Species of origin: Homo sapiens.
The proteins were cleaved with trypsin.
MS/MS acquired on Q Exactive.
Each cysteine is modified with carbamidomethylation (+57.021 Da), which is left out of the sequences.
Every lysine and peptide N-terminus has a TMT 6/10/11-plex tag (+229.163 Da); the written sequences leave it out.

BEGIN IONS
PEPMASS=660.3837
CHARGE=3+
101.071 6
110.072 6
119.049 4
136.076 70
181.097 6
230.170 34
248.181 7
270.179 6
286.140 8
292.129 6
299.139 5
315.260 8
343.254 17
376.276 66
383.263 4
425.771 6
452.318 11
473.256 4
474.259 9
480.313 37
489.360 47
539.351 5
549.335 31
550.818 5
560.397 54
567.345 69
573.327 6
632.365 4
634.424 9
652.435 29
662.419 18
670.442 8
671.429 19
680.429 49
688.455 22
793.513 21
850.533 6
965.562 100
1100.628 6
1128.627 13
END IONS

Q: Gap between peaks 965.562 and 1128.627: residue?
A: The observed gap, 163.065, agrees with the residue mass of tyrosine (Y), 163.063.

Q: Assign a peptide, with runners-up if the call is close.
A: LHSLLGDYYQAIK, probability 0.99

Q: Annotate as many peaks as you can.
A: y1 (376.276); y2 (489.360); y3 (560.397); y4 (688.455); b1 (343.254); b2 (480.313); b3 (567.345); b4 (680.429); b5 (793.513); b6 (850.533); b6^2 (425.771); b7 (965.562); b8 (1128.627); y4-H2O (670.442); y4-NH3 (671.429); b3-H2O (549.335); b4-H2O (662.419); a1 (315.260); a2 (452.318); a3 (539.351); a4 (652.435); a8 (1100.628); int(LGD) (286.140); int(YQ) (292.129); Imm-Q (101.071); Imm-H (110.072); Imm-Y (136.076); tag ion (230.170)

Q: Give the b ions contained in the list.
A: b1, b2, b3, b4, b5, b6, b7 and b8.

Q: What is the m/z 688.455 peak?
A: m/z 688.455 is labelled y4, which refers to the last 4 residues (QAIK), charge 1+.

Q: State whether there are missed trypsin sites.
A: It has none.